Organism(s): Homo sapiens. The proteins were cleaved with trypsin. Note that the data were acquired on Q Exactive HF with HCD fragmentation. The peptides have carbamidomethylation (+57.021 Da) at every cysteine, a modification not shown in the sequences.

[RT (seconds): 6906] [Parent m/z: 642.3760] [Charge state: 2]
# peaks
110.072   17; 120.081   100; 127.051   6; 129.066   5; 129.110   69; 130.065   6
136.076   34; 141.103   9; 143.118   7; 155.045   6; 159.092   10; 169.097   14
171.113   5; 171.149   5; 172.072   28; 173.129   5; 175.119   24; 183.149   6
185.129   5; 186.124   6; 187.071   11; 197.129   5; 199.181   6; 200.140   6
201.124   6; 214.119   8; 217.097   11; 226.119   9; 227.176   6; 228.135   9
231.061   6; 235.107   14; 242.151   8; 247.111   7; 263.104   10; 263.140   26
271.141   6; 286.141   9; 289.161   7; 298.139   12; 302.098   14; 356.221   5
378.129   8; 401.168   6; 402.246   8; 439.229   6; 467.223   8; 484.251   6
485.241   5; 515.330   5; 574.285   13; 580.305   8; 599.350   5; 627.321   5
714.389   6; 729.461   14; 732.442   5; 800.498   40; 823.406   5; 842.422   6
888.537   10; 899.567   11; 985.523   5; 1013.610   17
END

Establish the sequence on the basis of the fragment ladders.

Precursor m/z = 642.3760, charge = 2+, neutral mass = 1282.737 Da.

Reading from the C-terminal end, the y series starts at water plus a proton (19.018):
y1 175.119: +156.101 = R
y2 289.161: +114.042 = N
y3 402.246: +113.085 = L/I
y4 515.330: +113.084 = L/I
y6 729.461: +214.131 = a gap, perhaps L/I + T
y7 800.498: +71.037 = A
y8 899.567: +99.069 = V
y9 1013.610: +114.043 = N
From: last y ion; to: whole peptide (MH+); difference: 270.13 = a gap, perhaps N + R

From the N-terminus, the b series, with one proton (1.007) as its origin:
b2 172.072: +171.065 = a gap, perhaps G + N
b3 271.141: +99.069 = V
b5 484.251: +213.110 = a gap, perhaps G + R, or N + V

Reading, N- to C-terminus: [171.065]VNVA[214.131]LLNR (unresolved stretches are given as masses). Read L as L or I.

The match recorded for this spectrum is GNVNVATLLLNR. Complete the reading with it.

GN accounts for the 171.065 gap (calc. 171.064).
TL accounts for the 214.131 gap (calc. 214.132).
The peptide's calculated mass is 1282.736 Da.

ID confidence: 99%
Fragment matches:
155.045: b2-17
172.072: b2
175.119: y1
271.141: b3
289.161: y2
402.246: y3
467.223: b5-17
484.251: b5
515.330: y4
729.461: y6
800.498: y7
899.567: y8
1013.610: y9